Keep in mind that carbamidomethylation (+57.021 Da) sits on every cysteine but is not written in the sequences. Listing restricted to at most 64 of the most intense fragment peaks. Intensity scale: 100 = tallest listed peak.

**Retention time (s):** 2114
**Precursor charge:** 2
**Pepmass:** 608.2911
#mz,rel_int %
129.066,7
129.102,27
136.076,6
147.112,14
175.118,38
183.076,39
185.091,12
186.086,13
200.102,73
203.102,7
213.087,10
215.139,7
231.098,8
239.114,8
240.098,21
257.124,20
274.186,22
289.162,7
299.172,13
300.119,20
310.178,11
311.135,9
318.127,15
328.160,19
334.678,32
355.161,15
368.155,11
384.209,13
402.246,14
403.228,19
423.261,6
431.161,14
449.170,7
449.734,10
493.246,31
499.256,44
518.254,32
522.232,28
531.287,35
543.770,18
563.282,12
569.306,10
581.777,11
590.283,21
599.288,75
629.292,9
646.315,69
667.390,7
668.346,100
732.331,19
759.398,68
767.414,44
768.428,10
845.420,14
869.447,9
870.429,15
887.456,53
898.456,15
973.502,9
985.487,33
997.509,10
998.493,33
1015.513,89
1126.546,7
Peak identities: y1 +R at 175.12, y2 +N at 289.16, y3 +L at 402.25, y4 +E at 531.29, y5 +H at 668.35, y5++ at 334.68, y6 +V at 767.41, y6++ at 384.21, y7 +M at 898.46, y7++ at 449.73, y8 +S at 985.49, y8++ at 493.25, y9++ +T at 543.77, b2 +ET at 231.10, b3 +S at 318.13, b4 +M at 449.17, b2-H2O at 213.09, b3-H2O at 300.12, b4-H2O at 431.16, a2 at 203.10, precursor-H2O++ at 599.29
Best match: ETSMVHELNR (0.99)
Modified residues: none; Formula: C49H82N16O18S; Mass error: -3.1 ppm; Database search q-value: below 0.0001; Order not shown by the fragments: none
Further peaks fit a co-eluting peptide: AQQQLQDEVR/2 at m/z 607.81, with b2 at 200.10, y2 at 274.19, b3 at 328.16, y3 at 403.23, y4 at 518.25, b5 at 569.31, y5 at 646.32, y6 at 759.40, y7 at 887.46, y8 at 1015.51

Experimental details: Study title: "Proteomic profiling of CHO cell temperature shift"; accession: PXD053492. Organism(s): Cricetulus griseus. The sample: strain: CHO-K1 (monoclonal antibody producing); material: cells; medium: SFM-II; treatment: 37 °C (no shift). The digest was prepared with trypsin. Data were collected with HCD fragmentation on Orbitrap Eclipse.